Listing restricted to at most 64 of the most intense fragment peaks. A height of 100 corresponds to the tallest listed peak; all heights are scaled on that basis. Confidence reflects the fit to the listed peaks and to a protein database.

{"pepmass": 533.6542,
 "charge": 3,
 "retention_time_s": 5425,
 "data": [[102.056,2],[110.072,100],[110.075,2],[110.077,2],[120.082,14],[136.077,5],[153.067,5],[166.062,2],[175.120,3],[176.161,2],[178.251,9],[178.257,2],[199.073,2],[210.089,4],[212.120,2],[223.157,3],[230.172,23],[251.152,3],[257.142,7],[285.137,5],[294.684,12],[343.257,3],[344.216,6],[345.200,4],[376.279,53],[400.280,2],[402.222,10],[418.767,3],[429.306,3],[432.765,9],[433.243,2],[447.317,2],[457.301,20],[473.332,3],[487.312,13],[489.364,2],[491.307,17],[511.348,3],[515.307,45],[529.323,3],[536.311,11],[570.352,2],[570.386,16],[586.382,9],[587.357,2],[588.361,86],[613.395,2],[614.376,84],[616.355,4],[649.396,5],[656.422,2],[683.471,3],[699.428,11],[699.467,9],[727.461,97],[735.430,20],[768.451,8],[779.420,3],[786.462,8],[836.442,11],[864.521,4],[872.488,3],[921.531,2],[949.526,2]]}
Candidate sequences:
1. (+229.16)-DGIVLHFPDK(+229.16) [secure, 99%]
Mods: a TMT 6/10/11-plex tag on the N-terminus and a TMT 6/10/11-plex tag on K10
Molecular formula: C69[13C]8H121N15[15N]2O19
Precursor error: +10.9 ppm
Bond coverage: 9 of 9
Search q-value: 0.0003
Source protein: 4Fe-4S ferredoxin iron-sulfur binding domain protein (Dhaf_0551, B8FUX2)
Location: 83-92
Species: Desulfitobacterium hafniense
Observed mass: 1597.941 Da
Peak annotations: H immonium 110.072, F immonium 120.082, LH-CO internal 223.157, whole tag 230.172, LH internal 251.152, HF-CO internal 257.142, HF internal 285.137, y3++ 294.684, b1 345.200, y1 376.279, b2 402.222, b6++ 432.765, a3 487.312, y2 491.307, b3 515.307, y3-H2O 570.352, a4 586.382, y3 588.361, b4 614.376, a5 699.467, b5 727.461, y4 735.430, b6 864.521, y5 872.488

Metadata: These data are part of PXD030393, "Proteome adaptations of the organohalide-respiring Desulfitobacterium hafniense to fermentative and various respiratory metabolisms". Sample organism: Desulfitobacterium hafniense DCB-2. Sample details: strain: DCB-2; material: cells; extract: OFF-Gel peptide fraction; fraction: 05. The peptides come from proteins digested with trypsin. MS instrument: Orbitrap Fusion Lumos | fragmentation: HCD.